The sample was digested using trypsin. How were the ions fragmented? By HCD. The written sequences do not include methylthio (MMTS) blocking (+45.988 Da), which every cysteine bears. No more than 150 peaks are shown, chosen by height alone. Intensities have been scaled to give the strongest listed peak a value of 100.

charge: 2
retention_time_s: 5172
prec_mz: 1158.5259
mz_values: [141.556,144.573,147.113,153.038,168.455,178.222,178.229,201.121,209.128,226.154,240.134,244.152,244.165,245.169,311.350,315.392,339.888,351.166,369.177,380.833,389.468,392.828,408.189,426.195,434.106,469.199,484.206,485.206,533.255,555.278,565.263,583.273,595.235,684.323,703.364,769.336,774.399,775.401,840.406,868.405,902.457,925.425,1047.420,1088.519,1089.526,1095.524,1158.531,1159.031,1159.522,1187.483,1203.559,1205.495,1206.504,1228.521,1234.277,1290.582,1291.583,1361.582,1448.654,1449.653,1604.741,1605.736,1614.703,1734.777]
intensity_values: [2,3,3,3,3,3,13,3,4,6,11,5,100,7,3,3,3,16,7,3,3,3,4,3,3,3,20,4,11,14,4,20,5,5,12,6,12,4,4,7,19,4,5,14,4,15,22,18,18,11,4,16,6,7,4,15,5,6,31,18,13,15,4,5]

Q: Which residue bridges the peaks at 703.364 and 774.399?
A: Between the peaks lies a gap of 71.035, matching alanine (A), for which the residue mass is 71.037.

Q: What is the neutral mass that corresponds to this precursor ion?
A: 2315.037 Da [(m/z − 1.00728) × 2].

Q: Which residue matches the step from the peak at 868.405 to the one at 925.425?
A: The residue matching the gap of 57.020 is glycine (G), residue mass 57.021.

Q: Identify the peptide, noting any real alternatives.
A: [Gln->pyro-Glu]-QKEDVEGVGTSDGEGAAGLSSDPK
Confidence: 99%

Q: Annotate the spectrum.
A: y2 = 244.165 | y16 = 1448.654 | precursor^2+ = 1158.531 | b4 = 484.206 | b5 = 583.273 | y10 = 902.457 | y16 isotope = 1449.653 | precursor^2+ isotope = 1159.031 | b3-18 = 351.166 | y18 isotope = 1605.736 | y14 = 1290.582 | y12 = 1088.519 | a5 = 555.278 | y18 = 1604.741 | y7 = 703.364 | y8 = 774.399 | y5 = 533.255 | b2 = 240.134 | b8 = 868.405 | y2 isotope = 245.169 | b3 = 369.177 | y2-18 = 226.154 | b7 = 769.336 | y14 isotope = 1291.583 | y8 isotope = 775.401 | b9 = 925.425 | y12 isotope = 1089.526 | a8 = 840.406 | b5-18 = 565.263 | y13 = 1203.559 | b4 isotope = 485.206 | y1 = 147.113

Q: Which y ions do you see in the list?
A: y1, y2, y5, y7, y8, y10, y12, y13, y14, y16 and y18.

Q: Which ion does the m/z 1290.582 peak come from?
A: m/z 1290.582 represents y14, namely the last 14 residues (SDGEGAAGLSSDPK), charge 1+.

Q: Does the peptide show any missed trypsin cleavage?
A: Missed cleavage count: 1; located after K2.